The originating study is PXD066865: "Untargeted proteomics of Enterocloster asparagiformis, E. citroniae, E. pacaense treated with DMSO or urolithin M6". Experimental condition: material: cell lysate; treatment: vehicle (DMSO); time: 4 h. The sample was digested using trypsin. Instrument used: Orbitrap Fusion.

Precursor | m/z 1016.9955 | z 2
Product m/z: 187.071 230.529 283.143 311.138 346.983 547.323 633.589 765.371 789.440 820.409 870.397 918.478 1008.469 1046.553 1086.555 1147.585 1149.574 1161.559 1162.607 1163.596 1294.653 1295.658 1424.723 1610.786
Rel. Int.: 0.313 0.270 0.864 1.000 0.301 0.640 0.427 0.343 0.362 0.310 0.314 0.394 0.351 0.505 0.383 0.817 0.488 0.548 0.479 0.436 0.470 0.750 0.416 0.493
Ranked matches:
1. YFLGEEFTQEEISTALR	good
PTMs: none | Elemental formula: C92H137N21O31 | Error: -1.2 ppm | Explained intensity: 49% | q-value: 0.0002 | Residues whose order the peaks leave open: Y1-F2, L3-E6, E11-I12, S13-R17
Assigned peaks:
y5: 547.323
y7: 789.440
y8: 918.478
y9: 1046.553
y10: 1147.585
y11: 1294.653
b2: 311.138
a2: 283.143
p-NH3++: 1008.469
internal GE: 187.071